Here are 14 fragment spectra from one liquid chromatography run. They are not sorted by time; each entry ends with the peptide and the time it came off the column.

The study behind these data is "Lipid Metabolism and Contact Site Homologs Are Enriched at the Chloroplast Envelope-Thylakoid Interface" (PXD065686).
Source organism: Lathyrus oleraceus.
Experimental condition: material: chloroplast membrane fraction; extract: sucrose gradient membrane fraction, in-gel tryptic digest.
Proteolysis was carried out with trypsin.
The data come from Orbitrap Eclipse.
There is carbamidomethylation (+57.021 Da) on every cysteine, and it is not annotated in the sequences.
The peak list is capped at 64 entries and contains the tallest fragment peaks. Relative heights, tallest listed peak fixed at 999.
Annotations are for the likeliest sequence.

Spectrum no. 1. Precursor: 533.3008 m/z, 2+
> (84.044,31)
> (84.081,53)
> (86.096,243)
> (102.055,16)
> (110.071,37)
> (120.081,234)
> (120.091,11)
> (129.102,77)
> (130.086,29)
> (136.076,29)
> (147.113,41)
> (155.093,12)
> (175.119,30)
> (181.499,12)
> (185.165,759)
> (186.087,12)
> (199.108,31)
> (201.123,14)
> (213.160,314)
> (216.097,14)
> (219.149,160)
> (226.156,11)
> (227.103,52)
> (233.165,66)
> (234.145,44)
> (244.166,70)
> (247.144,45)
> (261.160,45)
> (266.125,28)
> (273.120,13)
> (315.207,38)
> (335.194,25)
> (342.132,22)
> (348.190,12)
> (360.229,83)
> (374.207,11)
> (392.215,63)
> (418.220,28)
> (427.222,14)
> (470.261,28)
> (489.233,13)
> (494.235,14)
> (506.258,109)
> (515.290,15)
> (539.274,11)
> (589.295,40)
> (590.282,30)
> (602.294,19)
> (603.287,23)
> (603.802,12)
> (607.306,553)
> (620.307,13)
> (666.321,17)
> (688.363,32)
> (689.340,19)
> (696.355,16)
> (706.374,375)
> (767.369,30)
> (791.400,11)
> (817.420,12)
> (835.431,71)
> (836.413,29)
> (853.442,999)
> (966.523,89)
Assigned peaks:
- 147.11: y1
- 234.15: y2
- 335.19: y3
- 392.22: y4
- 506.26: y5
- 607.31: y6
- 706.37: y7
- 853.44: y8
- 427.22: y8²⁺
- 966.52: y9
- 213.16: b2
- 360.23: b3
- 129.10: y1-H2O
- 130.09: y1-NH3
- 374.21: y4-H2O
- 489.23: y5-NH3
- 589.30: y6-H2O
- 590.28: y6-NH3
- 688.36: y7-H2O
- 835.43: y8-H2O
- 836.41: y8-NH3
- 418.22: y8-H2O²⁺
- 185.17: a2
- 201.12: VT internal
- 216.10: TN internal
- 219.15: FV-CO internal
- 233.17: LF-CO internal
- 247.14: FV internal
- 261.16: LF internal
- 273.12: TNG internal
- 348.19: FVT internal
- 84.08: immonium K-NH3
- 86.10: immonium L/I
- 120.08: immonium F
Sequence: VLFVTNGTSK (0.99)
RT: 39.4 min

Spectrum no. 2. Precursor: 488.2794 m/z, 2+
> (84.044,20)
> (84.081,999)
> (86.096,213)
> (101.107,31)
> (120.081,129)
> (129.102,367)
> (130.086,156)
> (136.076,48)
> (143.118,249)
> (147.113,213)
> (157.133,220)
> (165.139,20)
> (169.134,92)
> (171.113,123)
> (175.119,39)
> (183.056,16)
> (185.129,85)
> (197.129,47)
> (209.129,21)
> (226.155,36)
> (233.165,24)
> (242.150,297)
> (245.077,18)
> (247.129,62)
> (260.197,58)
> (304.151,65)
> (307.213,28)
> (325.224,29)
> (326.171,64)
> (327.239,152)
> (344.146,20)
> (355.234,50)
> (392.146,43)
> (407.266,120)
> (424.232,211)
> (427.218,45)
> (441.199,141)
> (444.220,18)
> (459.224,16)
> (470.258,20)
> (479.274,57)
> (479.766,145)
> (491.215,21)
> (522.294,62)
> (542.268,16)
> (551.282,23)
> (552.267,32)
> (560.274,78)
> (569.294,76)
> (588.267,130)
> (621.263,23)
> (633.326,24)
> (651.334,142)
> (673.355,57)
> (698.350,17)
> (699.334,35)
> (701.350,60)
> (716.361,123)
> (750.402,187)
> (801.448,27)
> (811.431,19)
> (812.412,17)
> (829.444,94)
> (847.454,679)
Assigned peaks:
- 147.11: y1
- 260.20: y2
- 407.27: y3
- 522.29: y4
- 651.33: y5
- 326.17: y5²⁺
- 750.40: y6
- 847.45: y7
- 424.23: y7²⁺
- 226.16: b2
- 325.22: b3
- 569.29: b5
- 716.36: b6
- 829.44: b7
- 129.10: y1-H2O
- 130.09: y1-NH3
- 633.33: y5-H2O
- 209.13: b2-NH3
- 307.21: b3-H2O
- 551.28: b5-H2O
- 552.27: b5-NH3
- 698.35: b6-H2O
- 699.33: b6-NH3
- 811.43: b7-H2O
- 812.41: b7-NH3
- 101.11: a1
- 801.45: a7
- 479.27: p-H2O²⁺
- 479.77: p-NH3²⁺
- 169.13: PV-CO internal
- 197.13: PV internal
- 245.08: ED internal
- 344.15: VED internal
- 392.15: EDF internal
- 441.20: PVED internal
- 491.22: VEDF internal
- 588.27: PVEDF internal
- 701.35: PVEDFL internal
- 84.04: immonium E-H2O
- 84.08: immonium K-NH3
- 86.10: immonium L/I
- 120.08: immonium F
Sequence: KPVEDFLK (0.99)
RT: 32.4 min

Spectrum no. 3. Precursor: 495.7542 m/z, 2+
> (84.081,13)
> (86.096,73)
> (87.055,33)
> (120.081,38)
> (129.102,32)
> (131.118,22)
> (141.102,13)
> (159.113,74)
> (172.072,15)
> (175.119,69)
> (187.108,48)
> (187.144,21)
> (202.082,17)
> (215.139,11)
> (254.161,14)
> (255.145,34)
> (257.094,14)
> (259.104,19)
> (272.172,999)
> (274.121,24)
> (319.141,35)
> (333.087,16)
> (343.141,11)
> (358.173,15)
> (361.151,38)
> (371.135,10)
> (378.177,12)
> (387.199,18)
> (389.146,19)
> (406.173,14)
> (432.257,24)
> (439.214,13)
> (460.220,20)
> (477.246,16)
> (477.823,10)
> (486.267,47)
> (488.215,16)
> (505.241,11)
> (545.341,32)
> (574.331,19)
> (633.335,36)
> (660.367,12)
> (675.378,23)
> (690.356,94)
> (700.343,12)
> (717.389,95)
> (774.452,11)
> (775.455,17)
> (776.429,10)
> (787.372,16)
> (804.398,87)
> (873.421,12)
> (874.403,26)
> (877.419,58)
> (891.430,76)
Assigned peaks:
- 175.12: y1
- 432.26: y4
- 545.34: y5
- 660.37: y6
- 717.39: y7
- 877.42: y8
- 439.21: y8²⁺
- 274.12: b2
- 86.10: immonium L/I
Sequence: ICGDIAVSR (0.99)
RT: 27.4 min

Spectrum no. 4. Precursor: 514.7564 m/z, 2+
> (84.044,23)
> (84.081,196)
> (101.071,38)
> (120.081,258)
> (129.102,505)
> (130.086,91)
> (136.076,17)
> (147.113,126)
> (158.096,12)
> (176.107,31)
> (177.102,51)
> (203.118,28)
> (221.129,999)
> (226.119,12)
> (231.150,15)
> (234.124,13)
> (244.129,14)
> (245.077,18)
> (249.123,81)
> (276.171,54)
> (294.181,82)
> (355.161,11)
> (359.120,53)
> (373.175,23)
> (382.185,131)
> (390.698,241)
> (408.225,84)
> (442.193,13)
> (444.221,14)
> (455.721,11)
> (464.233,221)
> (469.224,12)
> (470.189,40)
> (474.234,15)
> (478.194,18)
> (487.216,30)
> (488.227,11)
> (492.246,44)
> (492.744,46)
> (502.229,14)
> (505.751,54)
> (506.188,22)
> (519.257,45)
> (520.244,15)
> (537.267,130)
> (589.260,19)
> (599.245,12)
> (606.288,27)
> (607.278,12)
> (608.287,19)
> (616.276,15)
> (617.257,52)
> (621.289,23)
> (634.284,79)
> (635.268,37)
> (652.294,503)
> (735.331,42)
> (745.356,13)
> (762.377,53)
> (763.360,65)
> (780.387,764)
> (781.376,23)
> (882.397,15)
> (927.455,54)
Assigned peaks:
- 147.11: y1
- 294.18: y2
- 408.23: y3
- 537.27: y4
- 652.29: y5
- 780.39: y6
- 390.70: y6²⁺
- 927.46: y7
- 464.23: y7²⁺
- 249.12: b2
- 492.25: b4
- 621.29: b5
- 735.33: b6
- 882.40: b7
- 129.10: y1-H2O
- 130.09: y1-NH3
- 276.17: y2-H2O
- 519.26: y4-H2O
- 520.24: y4-NH3
- 634.28: y5-H2O
- 635.27: y5-NH3
- 762.38: y6-H2O
- 763.36: y6-NH3
- 382.19: y6-NH3²⁺
- 455.72: y7-NH3²⁺
- 474.23: b4-H2O
- 221.13: a2
- 505.75: p-H2O²⁺
- 244.13: KD internal
- 245.08: DE internal
- 355.16: KDE-H2O internal
- 359.12: DEN internal
- 373.18: KDE internal
- 487.22: KDEN internal
- 506.19: DENF internal
- 84.04: immonium E-H2O
- 84.08: immonium K-NH3
- 120.08: immonium F
Sequence: TFKDENFK (0.99)
RT: 16.5 min

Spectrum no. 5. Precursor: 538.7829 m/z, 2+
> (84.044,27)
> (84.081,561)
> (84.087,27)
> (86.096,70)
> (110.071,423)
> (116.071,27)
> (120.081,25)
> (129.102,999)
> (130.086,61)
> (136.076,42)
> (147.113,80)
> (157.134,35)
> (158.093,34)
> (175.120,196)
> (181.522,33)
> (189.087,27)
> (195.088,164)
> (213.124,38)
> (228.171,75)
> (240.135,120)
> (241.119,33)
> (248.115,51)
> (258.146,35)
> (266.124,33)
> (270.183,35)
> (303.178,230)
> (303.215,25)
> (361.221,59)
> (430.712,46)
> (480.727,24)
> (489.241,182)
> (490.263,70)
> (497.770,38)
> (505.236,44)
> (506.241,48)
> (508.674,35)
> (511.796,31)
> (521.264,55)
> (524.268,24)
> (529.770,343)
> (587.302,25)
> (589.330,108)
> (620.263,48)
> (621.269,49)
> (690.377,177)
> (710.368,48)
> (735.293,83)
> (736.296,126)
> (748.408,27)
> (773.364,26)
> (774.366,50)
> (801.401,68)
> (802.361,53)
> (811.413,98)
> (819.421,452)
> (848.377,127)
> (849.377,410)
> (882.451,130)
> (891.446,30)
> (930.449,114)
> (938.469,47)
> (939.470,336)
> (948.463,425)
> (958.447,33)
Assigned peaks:
- 175.12: y1
- 361.22: y3
- 490.26: y4
- 589.33: y5
- 690.38: y6
- 819.42: y7
- 948.46: y8
- 258.15: b2
- 587.30: b5
- 158.09: y1-NH3
- 801.40: y7-H2O
- 930.45: y8-H2O
- 240.14: b2-H2O
- 241.12: b2-NH3
- 84.04: immonium E-H2O
- 84.08: immonium K-NH3
Sequence: KEETVESVR (0.99)
RT: 13.0 min

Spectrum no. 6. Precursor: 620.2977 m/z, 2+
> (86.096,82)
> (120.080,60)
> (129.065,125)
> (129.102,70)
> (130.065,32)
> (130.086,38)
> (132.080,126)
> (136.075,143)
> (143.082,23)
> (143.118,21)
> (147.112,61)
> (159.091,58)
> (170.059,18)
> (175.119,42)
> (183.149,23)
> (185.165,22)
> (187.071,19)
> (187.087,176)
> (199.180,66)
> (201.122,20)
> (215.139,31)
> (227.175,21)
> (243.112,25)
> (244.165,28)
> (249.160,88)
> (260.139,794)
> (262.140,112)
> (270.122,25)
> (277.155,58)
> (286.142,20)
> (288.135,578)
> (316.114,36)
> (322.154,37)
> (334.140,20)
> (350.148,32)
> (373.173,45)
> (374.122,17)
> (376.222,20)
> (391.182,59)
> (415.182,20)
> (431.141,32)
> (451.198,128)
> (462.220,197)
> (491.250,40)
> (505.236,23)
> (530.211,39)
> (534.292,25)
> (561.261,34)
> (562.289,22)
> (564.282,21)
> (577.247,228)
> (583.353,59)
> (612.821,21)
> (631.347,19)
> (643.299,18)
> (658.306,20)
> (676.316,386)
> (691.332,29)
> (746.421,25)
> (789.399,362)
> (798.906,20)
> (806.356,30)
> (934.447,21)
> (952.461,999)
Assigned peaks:
- 147.11: y1
- 262.14: y2
- 391.18: y3
- 462.22: y4
- 577.25: y5
- 676.32: y6
- 789.40: y7
- 952.46: y8
- 288.14: b2
- 451.20: b3
- 564.28: b4
- 129.10: y1-H2O
- 130.09: y1-NH3
- 373.17: y3-H2O
- 658.31: y6-H2O
- 934.45: y8-H2O
- 561.26: y9-NH3²⁺
- 270.12: b2-H2O
- 260.14: a2
- 187.07: DA internal
- 249.16: YI-CO internal
- 277.16: YI internal
- 286.14: VDA internal
- 316.11: DAE internal
- 322.15: WY-CO internal
- 350.15: WY internal
- 376.22: YIV internal
- 415.18: VDAE internal
- 431.14: DAED internal
- 491.25: YIVD internal
- 86.10: immonium L/I
- 136.08: immonium Y
- 159.09: immonium W
Sequence: TWYIVDAEDK (0.99)
RT: 65.1 min

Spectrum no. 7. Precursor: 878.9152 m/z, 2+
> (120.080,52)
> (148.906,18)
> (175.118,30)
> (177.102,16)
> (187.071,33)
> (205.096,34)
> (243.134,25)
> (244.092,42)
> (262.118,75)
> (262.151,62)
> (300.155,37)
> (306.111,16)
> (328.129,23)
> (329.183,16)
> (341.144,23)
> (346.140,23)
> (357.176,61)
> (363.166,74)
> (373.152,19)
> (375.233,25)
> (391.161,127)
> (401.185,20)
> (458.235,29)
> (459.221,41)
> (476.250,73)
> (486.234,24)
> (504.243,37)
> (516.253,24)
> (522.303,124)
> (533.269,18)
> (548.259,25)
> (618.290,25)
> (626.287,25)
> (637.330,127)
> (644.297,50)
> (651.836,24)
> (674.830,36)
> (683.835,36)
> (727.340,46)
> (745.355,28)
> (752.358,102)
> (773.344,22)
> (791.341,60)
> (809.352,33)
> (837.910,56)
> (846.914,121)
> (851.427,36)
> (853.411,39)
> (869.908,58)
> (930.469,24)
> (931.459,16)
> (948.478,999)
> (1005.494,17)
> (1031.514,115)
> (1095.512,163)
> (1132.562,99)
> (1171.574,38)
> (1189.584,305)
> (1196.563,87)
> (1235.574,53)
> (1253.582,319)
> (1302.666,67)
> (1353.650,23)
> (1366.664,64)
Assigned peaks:
- 175.12: y1
- 262.15: y2
- 375.23: y3
- 522.30: y4
- 637.33: y5
- 752.36: y6
- 851.43: y7
- 948.48: y8
- 1095.51: y9
- 548.26: y9²⁺
- 1196.56: y10
- 1253.58: y11
- 1366.66: y12
- 683.84: y12²⁺
- 205.10: b2
- 262.12: b3
- 391.16: b4
- 504.24: b5
- 809.35: b8
- 930.47: y8-H2O
- 931.46: y8-NH3
- 1031.51: y9-CH4SO
- 1132.56: y10-CH4SO
- 1189.58: y11-CH4SO
- 1235.57: y11-H2O
- 618.29: y11-H2O²⁺
- 1302.67: y12-CH4SO
- 651.84: y12-CH4SO²⁺
- 674.83: y12-H2O²⁺
- 373.15: b4-H2O
- 486.23: b5-H2O
- 644.30: b7-H2O
- 745.36: b8-CH4SO
- 791.34: b8-H2O
- 177.10: a2
- 363.17: a4
- 476.25: a5
- 846.91: p-CH4SO²⁺
- 869.91: p-H2O²⁺
- 187.07: GE internal
- 243.13: EL internal
- 244.09: GGE internal
- 300.16: GEL internal
- 306.11: GTM(ox) internal
- 328.13: TM(ox)P-H2O internal
- 346.14: TM(ox)P internal
- 357.18: GGEL internal
- 120.08: immonium F
Sequence: FGGELGTM(ox)PVDDFISR (0.99)
RT: 81.3 min

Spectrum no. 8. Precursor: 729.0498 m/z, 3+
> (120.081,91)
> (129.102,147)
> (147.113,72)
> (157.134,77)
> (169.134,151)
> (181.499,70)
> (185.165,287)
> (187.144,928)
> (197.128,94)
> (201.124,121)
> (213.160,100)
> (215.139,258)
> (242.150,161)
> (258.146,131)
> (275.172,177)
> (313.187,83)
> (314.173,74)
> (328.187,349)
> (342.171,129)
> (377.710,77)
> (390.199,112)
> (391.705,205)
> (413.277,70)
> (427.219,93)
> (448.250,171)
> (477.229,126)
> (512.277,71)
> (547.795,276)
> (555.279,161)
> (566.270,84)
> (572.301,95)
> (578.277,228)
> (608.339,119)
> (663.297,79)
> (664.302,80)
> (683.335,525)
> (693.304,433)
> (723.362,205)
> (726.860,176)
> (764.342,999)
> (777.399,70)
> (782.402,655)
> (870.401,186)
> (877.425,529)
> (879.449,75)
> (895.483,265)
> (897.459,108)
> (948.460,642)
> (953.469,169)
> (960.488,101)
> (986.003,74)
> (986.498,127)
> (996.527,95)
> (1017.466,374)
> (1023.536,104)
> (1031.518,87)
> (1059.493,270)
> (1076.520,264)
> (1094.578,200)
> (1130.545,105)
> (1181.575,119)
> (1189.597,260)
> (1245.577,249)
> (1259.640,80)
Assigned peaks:
- 147.11: y1
- 275.17: y2
- 390.20: y3
- 477.23: y4
- 578.28: y5
- 693.30: y6
- 764.34: y7
- 877.43: y8
- 948.46: y9
- 1076.52: y10
- 1189.60: y11
- 986.00: y18²⁺
- 215.14: b2
- 897.46: b8
- 996.53: b9
- 129.10: y1-H2O
- 258.15: y2-NH3
- 1059.49: y10-NH3
- 197.13: b2-H2O
- 879.45: b8-H2O
- 187.14: a2
- 185.17: VL-CO internal
- 201.12: VT internal
- 213.16: VL internal
- 242.15: LQ internal
- 313.19: LQA internal
- 427.22: PVTE internal
- 555.28: PVTEQ internal
- 683.34: PVTEQQ internal
- 986.50: y18²⁺+i
Sequence: TIPVTEQQVLQAIADTSDQK (0.99)
RT: 96.7 min

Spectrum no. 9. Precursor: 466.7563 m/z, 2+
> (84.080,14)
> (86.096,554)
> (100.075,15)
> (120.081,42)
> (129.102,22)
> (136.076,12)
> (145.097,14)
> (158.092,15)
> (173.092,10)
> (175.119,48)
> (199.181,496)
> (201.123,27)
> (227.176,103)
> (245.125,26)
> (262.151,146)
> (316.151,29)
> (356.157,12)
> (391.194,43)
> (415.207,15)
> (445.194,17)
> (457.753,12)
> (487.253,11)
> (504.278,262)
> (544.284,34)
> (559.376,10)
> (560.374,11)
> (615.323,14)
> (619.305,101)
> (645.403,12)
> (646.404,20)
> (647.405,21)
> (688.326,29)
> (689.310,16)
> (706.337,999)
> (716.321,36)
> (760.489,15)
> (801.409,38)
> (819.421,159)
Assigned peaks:
- 175.12: y1
- 262.15: y2
- 391.19: y3
- 504.28: y4
- 619.31: y5
- 706.34: y6
- 819.42: y7
- 227.18: b2
- 158.09: y1-NH3
- 245.13: y2-NH3
- 487.25: y4-NH3
- 688.33: y6-H2O
- 689.31: y6-NH3
- 801.41: y7-H2O
- 199.18: a2
- 457.75: p-H2O²⁺
- 201.12: LS internal
- 316.15: LSD internal
- 445.19: SDLE internal
- 86.10: immonium L/I
Sequence: LLSDLESR (0.99)
RT: 38.0 min

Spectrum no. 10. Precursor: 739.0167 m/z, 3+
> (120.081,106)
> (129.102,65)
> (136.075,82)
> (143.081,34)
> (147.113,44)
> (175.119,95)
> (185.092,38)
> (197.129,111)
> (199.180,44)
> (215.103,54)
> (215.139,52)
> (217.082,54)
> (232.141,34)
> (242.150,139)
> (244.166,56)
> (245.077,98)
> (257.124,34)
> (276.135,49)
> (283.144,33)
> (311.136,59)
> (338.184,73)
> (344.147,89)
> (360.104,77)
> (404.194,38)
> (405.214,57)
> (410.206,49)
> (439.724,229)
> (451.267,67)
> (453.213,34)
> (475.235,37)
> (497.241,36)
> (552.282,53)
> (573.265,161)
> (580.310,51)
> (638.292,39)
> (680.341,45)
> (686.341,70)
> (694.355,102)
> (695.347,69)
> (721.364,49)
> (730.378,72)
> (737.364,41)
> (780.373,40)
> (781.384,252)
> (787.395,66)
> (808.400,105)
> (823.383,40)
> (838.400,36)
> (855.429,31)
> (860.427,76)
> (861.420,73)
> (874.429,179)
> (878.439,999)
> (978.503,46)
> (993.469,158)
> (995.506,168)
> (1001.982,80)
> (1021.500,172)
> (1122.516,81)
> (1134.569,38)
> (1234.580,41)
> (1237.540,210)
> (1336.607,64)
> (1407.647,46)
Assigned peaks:
- 175.12: y1
- 338.18: y2
- 451.27: y3
- 580.31: y4
- 694.36: y5
- 781.38: y6
- 878.44: y7
- 439.72: y7²⁺
- 993.47: y8
- 497.24: y8²⁺
- 1122.52: y9
- 1237.54: y10
- 1336.61: y11
- 1407.65: y12
- 143.08: b2
- 242.15: b3
- 405.21: b4
- 552.28: b5
- 680.34: b6
- 808.40: b7
- 978.50: b9
- 860.43: y7-H2O
- 823.38: y14-H2O²⁺
- 861.42: b8-H2O
- 185.09: PS internal
- 215.10: VD internal
- 217.08: DE-CO internal
- 245.08: DE internal
- 257.12: QQ internal
- 276.14: FQ internal
- 344.15: VDE internal
- 360.10: DED internal
- 404.19: FQQ internal
- 410.21: VYF internal
- 120.08: immonium F
- 136.08: immonium Y
Sequence: AAVYFQQAVDEDPSNELYR (0.99)
RT: 78.0 min

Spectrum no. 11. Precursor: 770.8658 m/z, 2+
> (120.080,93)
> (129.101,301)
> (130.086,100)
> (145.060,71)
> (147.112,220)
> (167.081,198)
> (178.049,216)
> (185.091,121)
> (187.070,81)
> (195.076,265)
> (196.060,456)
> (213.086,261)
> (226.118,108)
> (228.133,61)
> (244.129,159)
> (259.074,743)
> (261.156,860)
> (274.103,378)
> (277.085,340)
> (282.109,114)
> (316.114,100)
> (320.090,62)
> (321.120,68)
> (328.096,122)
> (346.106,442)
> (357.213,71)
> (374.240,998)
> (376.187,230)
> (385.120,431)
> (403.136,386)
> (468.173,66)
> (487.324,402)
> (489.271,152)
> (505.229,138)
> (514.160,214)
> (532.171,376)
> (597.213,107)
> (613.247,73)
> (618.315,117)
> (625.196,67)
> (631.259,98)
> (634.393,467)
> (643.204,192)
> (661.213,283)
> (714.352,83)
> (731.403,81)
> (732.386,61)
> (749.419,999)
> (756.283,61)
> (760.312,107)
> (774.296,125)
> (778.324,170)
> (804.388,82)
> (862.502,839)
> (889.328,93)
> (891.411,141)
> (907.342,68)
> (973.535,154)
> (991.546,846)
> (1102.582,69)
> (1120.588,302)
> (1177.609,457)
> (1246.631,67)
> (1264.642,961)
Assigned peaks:
- 147.11: y1
- 261.16: y2
- 374.24: y3
- 487.32: y4
- 634.39: y5
- 749.42: y6
- 862.50: y7
- 991.55: y8
- 1120.59: y9
- 1177.61: y10
- 1264.64: y11
- 277.09: b2
- 907.34: b8
- 129.10: y1-H2O
- 130.09: y1-NH3
- 244.13: y2-NH3
- 357.21: y3-NH3
- 731.40: y6-H2O
- 732.39: y6-NH3
- 973.54: y8-H2O
- 1102.58: y9-H2O
- 1246.63: y11-H2O
- 213.09: b2-CH4SO
- 259.07: b2-H2O
- 346.11: b3-H2O
- 532.17: b5-H2O
- 661.21: b6-H2O
- 774.30: b7-H2O
- 889.33: b8-H2O
- 145.06: SG internal
- 187.07: GE internal
- 228.13: LN internal
- 274.10: SGE internal
- 316.11: GEE internal
- 376.19: IDF internal
- 489.27: IDFI internal
- 505.23: EIDF internal
- 120.08: immonium F
Sequence: EM(ox)SGEEIDFILNK (0.99)
RT: 76.9 min

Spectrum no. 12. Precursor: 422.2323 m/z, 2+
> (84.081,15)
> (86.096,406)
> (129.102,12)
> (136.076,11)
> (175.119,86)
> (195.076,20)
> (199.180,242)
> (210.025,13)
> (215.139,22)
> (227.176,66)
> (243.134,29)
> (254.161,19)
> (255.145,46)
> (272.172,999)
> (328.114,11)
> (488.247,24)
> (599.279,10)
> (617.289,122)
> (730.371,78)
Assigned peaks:
- 175.12: y1
- 272.17: y2
- 488.25: y4
- 617.29: y5
- 730.37: y6
- 227.18: b2
- 254.16: y2-H2O
- 255.15: y2-NH3
- 599.28: y5-H2O
- 199.18: a2
- 215.14: LE-CO internal
- 243.13: LE internal
- 86.10: immonium L/I
Sequence: ILETDPR (0.99)
RT: 18.5 min

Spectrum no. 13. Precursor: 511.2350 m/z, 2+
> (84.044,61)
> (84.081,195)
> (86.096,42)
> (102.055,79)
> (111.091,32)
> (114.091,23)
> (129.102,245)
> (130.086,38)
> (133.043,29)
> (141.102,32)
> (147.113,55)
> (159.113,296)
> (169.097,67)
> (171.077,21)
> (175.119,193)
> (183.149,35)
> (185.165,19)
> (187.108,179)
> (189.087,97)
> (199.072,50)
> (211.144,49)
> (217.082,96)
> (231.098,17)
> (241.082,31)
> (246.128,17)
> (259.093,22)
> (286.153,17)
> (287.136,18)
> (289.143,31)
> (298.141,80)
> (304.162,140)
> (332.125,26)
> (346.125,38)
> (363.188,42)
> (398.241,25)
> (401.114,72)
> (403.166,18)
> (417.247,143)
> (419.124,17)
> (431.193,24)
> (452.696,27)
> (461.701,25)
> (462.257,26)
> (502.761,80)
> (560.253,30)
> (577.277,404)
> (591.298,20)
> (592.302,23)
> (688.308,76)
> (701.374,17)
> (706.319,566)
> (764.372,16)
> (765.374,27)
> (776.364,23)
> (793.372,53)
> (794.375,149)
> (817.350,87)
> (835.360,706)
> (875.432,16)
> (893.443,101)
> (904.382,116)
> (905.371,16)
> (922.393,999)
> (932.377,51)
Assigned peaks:
- 175.12: y1
- 304.16: y2
- 417.25: y3
- 577.28: y4
- 289.14: y4²⁺
- 706.32: y5
- 835.36: y6
- 922.39: y7
- 461.70: y7²⁺
- 187.11: b2
- 286.15: y2-H2O
- 287.14: y2-NH3
- 560.25: y4-NH3
- 688.31: y5-H2O
- 817.35: y6-H2O
- 904.38: y7-H2O
- 905.37: y7-NH3
- 452.70: y7-H2O²⁺
- 169.10: b2-H2O
- 298.14: b3-H2O
- 159.11: a2
- 189.09: SE-CO internal
- 199.07: SE-H2O internal
- 217.08: SE internal
- 231.10: EE-CO internal
- 241.08: EE-H2O internal
- 259.09: EE internal
- 346.13: SEE internal
- 401.11: EEC-H2O internal
- 403.17: ECL internal
- 419.12: EEC internal
- 84.04: immonium E-H2O
- 86.10: immonium L/I
- 102.06: immonium E
- 133.04: immonium C(cam)
Sequence: VSEECLER (0.99)
RT: 17.7 min

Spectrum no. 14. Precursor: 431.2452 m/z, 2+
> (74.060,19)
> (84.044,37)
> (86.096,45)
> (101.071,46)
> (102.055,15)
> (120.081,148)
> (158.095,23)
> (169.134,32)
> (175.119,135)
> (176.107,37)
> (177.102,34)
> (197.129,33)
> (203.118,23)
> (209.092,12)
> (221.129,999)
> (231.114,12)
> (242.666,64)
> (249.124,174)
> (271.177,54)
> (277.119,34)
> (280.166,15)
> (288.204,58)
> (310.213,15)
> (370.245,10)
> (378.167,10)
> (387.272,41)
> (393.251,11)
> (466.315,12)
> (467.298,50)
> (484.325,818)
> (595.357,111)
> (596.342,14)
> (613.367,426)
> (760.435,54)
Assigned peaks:
- 175.12: y1
- 288.20: y2
- 387.27: y3
- 484.33: y4
- 242.67: y4²⁺
- 613.37: y5
- 760.44: y6
- 249.12: b2
- 378.17: b3
- 158.10: y1-NH3
- 271.18: y2-NH3
- 370.25: y3-NH3
- 466.32: y4-H2O
- 467.30: y4-NH3
- 595.36: y5-H2O
- 596.34: y5-NH3
- 231.11: b2-H2O
- 74.06: a1
- 221.13: a2
- 169.13: PV-CO internal
- 197.13: PV internal
- 277.12: FE internal
- 310.21: PVL internal
- 84.04: immonium E-H2O
- 86.10: immonium L/I
- 102.06: immonium E
- 120.08: immonium F
Sequence: TFEPVLR (0.99)
RT: 44.5 min